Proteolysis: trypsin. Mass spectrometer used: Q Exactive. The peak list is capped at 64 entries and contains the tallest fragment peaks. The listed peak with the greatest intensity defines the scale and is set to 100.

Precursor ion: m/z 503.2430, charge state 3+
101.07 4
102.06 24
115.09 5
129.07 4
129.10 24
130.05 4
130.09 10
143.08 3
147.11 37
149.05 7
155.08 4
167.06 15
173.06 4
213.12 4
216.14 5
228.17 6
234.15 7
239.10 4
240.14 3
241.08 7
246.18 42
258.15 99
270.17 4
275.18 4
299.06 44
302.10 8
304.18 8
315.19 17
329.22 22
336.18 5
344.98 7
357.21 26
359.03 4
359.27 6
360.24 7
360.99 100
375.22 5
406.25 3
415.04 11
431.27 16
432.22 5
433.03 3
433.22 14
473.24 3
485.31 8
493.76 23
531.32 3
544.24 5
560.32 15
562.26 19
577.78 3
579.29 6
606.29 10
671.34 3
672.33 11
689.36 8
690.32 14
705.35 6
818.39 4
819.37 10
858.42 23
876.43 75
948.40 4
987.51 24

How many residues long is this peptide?
Its length is 12 residues.

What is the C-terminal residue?
It is lysine (K).

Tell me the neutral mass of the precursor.
The calculation (m/z − 1.00728) × 3 returns 1506.707 Da.

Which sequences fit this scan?
RFEEQEEEAGRK
How sure: firm, 99%

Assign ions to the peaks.
- 147.11: y_1
- 360.24: y_3
- 431.27: y_4
- 216.14: y_4^2
- 560.32: y_5
- 689.36: y_6
- 304.18: b_2
- 433.22: b_3
- 562.26: b_4
- 690.32: b_5
- 819.37: b_6
- 948.40: b_7
- 129.10: y_1-H2O
- 130.09: y_1-NH3
- 671.34: y_6-H2O
- 672.33: y_6-NH3
- 336.18: y_6-H2O^2
- 101.07: immonium Q
- 102.06: immonium E